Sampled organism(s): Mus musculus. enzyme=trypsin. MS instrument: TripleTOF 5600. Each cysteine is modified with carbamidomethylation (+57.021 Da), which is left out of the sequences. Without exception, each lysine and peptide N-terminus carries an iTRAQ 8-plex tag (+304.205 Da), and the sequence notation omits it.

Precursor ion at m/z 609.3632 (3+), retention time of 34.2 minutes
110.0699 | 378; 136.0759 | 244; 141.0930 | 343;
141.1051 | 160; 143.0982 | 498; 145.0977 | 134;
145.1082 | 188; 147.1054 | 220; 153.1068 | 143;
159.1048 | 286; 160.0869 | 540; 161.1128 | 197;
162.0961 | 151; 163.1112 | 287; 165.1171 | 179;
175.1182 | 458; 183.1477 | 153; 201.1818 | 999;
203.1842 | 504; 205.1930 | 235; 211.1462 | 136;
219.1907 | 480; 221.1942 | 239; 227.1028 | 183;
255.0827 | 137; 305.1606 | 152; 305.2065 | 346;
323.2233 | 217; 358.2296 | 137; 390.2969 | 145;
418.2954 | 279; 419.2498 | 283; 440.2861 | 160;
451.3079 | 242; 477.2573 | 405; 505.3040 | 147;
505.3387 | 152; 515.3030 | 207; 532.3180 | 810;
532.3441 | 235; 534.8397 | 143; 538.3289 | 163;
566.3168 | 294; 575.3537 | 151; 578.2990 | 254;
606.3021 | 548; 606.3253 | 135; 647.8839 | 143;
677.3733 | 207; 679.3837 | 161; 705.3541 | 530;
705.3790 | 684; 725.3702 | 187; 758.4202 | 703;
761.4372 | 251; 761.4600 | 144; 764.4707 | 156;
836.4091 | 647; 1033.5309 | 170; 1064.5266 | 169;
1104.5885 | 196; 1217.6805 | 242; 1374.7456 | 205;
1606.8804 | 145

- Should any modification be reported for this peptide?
  The answer is no.

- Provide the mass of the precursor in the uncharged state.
  The m/z less the proton mass (1.00728), all multiplied by 3, is 1825.068 Da.

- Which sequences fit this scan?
  LSMKPEPLFR
Assignment confidence: very strong, 99%
Alternative assignments: none

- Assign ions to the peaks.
  175.12: y1, 305.16: y2-17, 390.30: a1, 418.30: b1, 505.34: b2, 515.30: y4-17, 532.32: y4, 534.84: b4^2, 647.88: b6^2, 758.42: y6

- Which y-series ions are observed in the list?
  y1, y4 and y6.

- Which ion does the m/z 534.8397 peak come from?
  The signal at m/z 534.8397 is annotated b4^2: the first 4 residues (LSMK), charge 2+.

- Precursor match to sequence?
  A theoretical m/z of 609.3655 puts the error at -3.7 ppm.